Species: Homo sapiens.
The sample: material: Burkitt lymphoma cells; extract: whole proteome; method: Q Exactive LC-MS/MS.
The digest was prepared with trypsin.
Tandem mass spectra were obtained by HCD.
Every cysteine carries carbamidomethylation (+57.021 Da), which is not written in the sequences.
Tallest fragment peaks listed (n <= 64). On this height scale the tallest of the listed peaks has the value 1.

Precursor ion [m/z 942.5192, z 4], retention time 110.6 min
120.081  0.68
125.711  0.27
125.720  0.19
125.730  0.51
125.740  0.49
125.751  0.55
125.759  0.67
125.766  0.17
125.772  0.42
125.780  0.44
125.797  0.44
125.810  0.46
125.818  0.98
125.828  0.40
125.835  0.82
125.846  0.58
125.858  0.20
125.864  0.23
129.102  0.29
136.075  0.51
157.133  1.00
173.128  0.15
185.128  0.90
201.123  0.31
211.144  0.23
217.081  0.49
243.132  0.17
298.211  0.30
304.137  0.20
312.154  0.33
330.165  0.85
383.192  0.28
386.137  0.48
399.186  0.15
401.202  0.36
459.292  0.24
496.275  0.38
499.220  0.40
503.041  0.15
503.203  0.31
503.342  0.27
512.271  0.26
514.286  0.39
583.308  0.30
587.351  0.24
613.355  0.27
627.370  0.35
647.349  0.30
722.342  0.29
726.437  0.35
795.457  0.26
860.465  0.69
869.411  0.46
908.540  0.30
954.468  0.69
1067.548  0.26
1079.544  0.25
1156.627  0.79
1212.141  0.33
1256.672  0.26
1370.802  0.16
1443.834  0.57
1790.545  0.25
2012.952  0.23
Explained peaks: Imm-F (120.081), y1-H2O (129.102), a2 (157.133), b2 (185.128), y2-NH3 (201.123), b3 (298.211), internal-ISE-H2O (312.154), internal-ISE (330.165), internal-SELA (401.202), y4 (459.292), b5-H2O (496.275), b5 (514.286), y5 (587.351), b6 (627.370), b7 (726.437), b8-H2O (795.457), y7 (860.465), b9-H2O (908.540), y20^2+ (1156.627), y21-NH3^2+ (1212.141), y12 (1443.834)
Putative IDs:
1. AIISELVSISELAQPLESGTHFPLFLLCLQQLAK picked at isotope +1 [fairly high, 90%]
Bond coverage: 10 of 33 | From protein: Eukaryotic translation initiation factor 4 gamma 2 (EIF4G2, P78344) | Position in protein: 650-683 | Measured neutral mass: 3766.048 Da (M+1 peak)